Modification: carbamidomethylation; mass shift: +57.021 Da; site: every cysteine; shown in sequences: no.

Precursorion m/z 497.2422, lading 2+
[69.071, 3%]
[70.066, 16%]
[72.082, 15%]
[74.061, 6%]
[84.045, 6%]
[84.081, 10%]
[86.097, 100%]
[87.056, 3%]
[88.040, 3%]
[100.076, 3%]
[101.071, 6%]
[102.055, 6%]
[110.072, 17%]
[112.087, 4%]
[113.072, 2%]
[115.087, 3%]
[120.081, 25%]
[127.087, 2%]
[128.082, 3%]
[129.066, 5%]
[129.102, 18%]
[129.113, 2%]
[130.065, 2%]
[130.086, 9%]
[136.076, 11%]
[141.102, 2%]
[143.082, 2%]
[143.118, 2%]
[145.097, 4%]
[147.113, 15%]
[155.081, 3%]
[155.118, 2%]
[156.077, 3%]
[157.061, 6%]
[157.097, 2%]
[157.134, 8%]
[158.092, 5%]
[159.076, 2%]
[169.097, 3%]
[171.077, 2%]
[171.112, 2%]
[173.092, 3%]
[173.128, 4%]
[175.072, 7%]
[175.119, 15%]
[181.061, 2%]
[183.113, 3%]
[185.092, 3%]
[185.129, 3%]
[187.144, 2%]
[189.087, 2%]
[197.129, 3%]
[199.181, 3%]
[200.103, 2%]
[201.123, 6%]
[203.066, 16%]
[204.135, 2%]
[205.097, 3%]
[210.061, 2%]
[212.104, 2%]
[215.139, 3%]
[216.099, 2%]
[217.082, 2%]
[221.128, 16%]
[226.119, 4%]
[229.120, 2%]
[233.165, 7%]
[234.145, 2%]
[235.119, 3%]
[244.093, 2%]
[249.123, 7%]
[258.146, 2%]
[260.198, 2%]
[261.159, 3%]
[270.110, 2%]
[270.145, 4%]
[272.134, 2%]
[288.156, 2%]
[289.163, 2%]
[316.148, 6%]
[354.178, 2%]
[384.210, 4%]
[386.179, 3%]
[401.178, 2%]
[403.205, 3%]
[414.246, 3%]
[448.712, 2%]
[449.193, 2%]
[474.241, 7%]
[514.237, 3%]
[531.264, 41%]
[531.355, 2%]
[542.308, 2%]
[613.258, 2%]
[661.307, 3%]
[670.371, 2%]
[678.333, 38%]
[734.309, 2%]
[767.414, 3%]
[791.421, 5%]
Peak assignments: 175.119 y_1 +R; 289.163 y_2 +N; 403.205 y_3 +N; 474.241 y_4 +A; 531.264 y_5 +G; 678.333 y_6 +F; 791.421 y_7 +I; 203.066 b_2 +SD; 316.148 b_3 +I; 158.092 y_1-NH3; 272.134 y_2-NH3; 386.179 y_3-NH3; 514.237 y_5-NH3; 661.307 y_6-NH3; 175.072 a_2; 288.156 a_3; 101.071 internal-GA-CO; 129.066 internal-GA; 201.123 internal-DI-CO; 205.097 internal-FG; 229.120 internal-DI; 233.165 internal-IF-CO; 261.159 internal-IF; 86.097 Imm-L/I; 87.056 Imm-N; 88.040 Imm-D; 112.087 Imm-R-NH3; 120.081 Imm-F; 129.113 Imm-R
Assignment: SDIFGANNR [very high]
Molecular formula: C41H64N14O15
Intensity explained: 52%
Backbone bonds with an ion: 7 of 8
Protein match: 2-oxoacid dehydrogenase acyltransferase catalytic domain-containing protein (dlat-2, O45279)
Residues: 87-95
Taxon: Caenorhabditis elegans
Measured neutral mass: 992.470 Da
Order not fixed by the main ion series: S1-D2

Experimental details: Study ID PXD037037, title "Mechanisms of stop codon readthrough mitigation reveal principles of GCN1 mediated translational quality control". Organisms in this study: Caenorhabditis elegans and Homo sapiens. Digestion enzyme: trypsin. The peptide ions were fragmented by HCD; the mass spectrometer was Q Exactive HF.